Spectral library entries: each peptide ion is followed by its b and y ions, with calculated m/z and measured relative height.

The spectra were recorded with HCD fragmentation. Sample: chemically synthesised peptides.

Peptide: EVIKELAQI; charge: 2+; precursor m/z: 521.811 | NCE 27
132.102 100 y1
229.118 53 b2
260.160 39 y2
331.198 13 y3
342.202 14 b3
392.234 7 b7++
444.282 3 y4
456.263 6 b8++
573.324 4 y5
599.340 11 b5
701.419 42 y6
712.424 28 b6
783.461 84 b7
814.503 80 y7
911.520 49 b8

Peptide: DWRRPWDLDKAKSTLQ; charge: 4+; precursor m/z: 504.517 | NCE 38
147.076 100 y1
260.160 5 y2
302.114 3 b2
307.662 8 b4++
338.163 2 b7+++
448.240 4 y4
449.228 46 b6++
480.577 3 b11+++
506.741 84 b7++
523.276 28 b12+++
552.286 8 b13+++
563.283 58 b8++
576.335 18 y5
585.969 23 b14+++
620.797 97 b9++
623.664 19 b15+++
647.372 4 y6
684.844 22 b10++
711.369 12 b5
720.363 17 b11++
784.410 20 b12++
827.926 4 b13++
1240.586 2 b9

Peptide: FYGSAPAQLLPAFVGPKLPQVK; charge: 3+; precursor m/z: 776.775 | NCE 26
147.113 17 y1
246.181 3 y2
311.139 23 b2
368.160 12 b3
455.193 6 b4
471.293 12 y4
526.230 13 b5
640.890 22 y12++
697.432 11 y13++
753.974 9 y14++
809.524 7 y7
902.048 100 y17++
937.567 13 y18++
1009.594 32 y20++
1091.607 8 b21++
1280.772 37 y12

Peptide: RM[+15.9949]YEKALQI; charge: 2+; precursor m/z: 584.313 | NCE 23
260.160 47 y2
373.245 15 y3
454.737 12 b7++
518.766 100 b8++
596.250 19 b4
724.345 20 b5
795.382 34 b6
908.466 84 b7

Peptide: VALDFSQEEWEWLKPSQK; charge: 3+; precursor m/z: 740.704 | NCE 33
147.113 25 y1
171.113 69 b2
275.171 7 y2
284.197 11 b3
294.179 7 y5++
362.203 7 y3
399.224 12 b4
459.256 100 y4
587.351 34 y5
601.322 4 y9++
700.435 15 y6
730.364 7 y11++
794.394 6 y12++
837.910 20 y13++
886.515 22 y7
911.444 15 y14++
968.957 15 y15++
1015.557 16 y8
1025.500 14 y16++
1201.636 13 y9
1330.679 7 y10
1459.722 6 y11

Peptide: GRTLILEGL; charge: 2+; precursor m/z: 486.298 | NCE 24
132.102 30 y1
189.123 66 y2
214.130 1 b2
318.166 13 y3
327.719 3 b6++
392.240 6 b7++
420.751 11 b8++
428.262 5 b4
431.250 11 y4
541.346 36 b5
544.334 2 y5
654.430 58 b6
783.472 100 b7
840.494 45 b8

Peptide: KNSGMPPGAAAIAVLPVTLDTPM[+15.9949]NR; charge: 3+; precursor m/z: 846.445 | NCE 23
175.119 5 y1
456.224 3 b10++
491.742 11 b11++
518.239 28 b5
533.250 11 y4
548.284 21 b12++
580.292 56 y10++
583.803 59 b13++
633.337 75 b14++
634.298 10 y5
636.834 12 y11++
689.879 29 b15++
749.325 17 y6
862.409 7 y7
963.456 13 y8
982.477 6 b11
1003.043 5 b21++
1095.562 11 b12
1159.578 100 y10
1166.599 6 b13
1265.667 10 b14
1272.662 8 y11
1378.751 11 b15

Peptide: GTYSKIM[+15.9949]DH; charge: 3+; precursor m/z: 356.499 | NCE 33
156.077 100 y1
159.076 8 b2
271.104 23 y2
330.163 6 y5++
373.679 20 y6++
418.139 17 y3
531.223 25 y4
659.318 6 y5
746.350 6 y6

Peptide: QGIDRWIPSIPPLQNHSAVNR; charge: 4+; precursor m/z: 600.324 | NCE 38
175.119 20 y1
186.087 2 b2
289.162 3 y2
299.171 3 b3
342.183 3 y6++
411.555 10 y11+++
459.267 6 y4
478.260 16 y13+++
519.776 6 y9++
546.299 15 y5
568.302 25 y10++
570.299 6 b5
616.828 100 y11++
618.332 4 b16+++
683.358 9 y6
756.379 9 b6
797.401 9 y7
869.463 19 b7
1038.544 6 y9
1053.548 4 b9
1135.597 10 y10
1135.611 10 y20++
1232.649 8 y11

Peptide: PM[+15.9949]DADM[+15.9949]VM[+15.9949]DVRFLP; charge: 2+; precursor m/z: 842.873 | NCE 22
116.071 2 y1
229.155 1 y2
245.095 5 b2
360.122 3 b3
431.159 3 b4
532.324 5 y4
546.186 6 b5
631.393 12 y5
655.265 4 b11++
693.222 1 b6
728.799 9 b12++
746.420 2 y6
785.341 100 b13++
792.290 1 b7
794.346 1 y13++
893.455 2 y7
939.326 1 b8
992.523 2 y8
1054.353 6 b9
1139.559 4 y9
1153.421 2 b10
1254.586 1 y10
1325.623 1 y11
1440.650 2 y12
1569.675 1 b13

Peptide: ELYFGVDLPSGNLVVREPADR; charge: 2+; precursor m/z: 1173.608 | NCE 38
175.119 72 y1
243.134 38 b2
290.146 3 y2
361.183 3 y3
406.197 13 b3
458.236 59 y4
553.266 2 b4
584.825 2 y10++
587.278 10 y5
610.287 3 b5
613.336 4 y11++
656.852 2 y12++
705.378 24 y13++
743.379 1 y6
761.920 100 y14++
819.434 3 y15++
880.473 2 b16++
897.479 3 y17++
971.013 3 y18++
1052.545 4 y19++
1109.087 2 y20++
1759.938 2 b16

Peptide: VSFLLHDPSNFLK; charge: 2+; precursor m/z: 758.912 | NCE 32
147.113 22 y1
187.108 8 b2
260.197 16 y2
334.176 30 b3
407.265 8 y3
447.260 19 b4
479.243 24 y8++
498.761 1 b9++
521.308 4 y4
535.785 12 y9++
555.783 4 b10++
560.344 6 b5
592.327 9 y10++
608.340 3 y5
629.317 4 b11++
665.861 12 y11++
697.403 11 b6
705.393 100 y6
709.377 13 y12++
812.430 32 b7
820.420 30 y7
909.483 1 b8
957.479 55 y8
996.515 3 b9
1070.563 27 y9
1110.558 17 b10
1183.647 7 y10
1257.626 14 b11
1330.715 3 y11
1370.710 5 b12
1417.747 1 y12

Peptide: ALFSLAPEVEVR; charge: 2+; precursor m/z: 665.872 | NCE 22
175.119 2 y1
185.128 14 b2
274.187 2 y2
332.197 11 b3
364.701 2 y6++
400.219 1 y7++
403.230 4 y3
419.229 20 b4
456.761 1 y8++
500.277 1 y9++
502.298 2 y4
532.313 14 b5
573.811 21 y10++
603.350 27 b6
630.353 1 y11++
631.341 1 y5
700.403 1 b7
728.394 100 y6
799.431 59 y7
829.445 1 b8
912.515 11 y8
928.514 1 b9
999.547 15 y9
1057.556 1 b10
1146.615 6 y10
1156.625 1 b11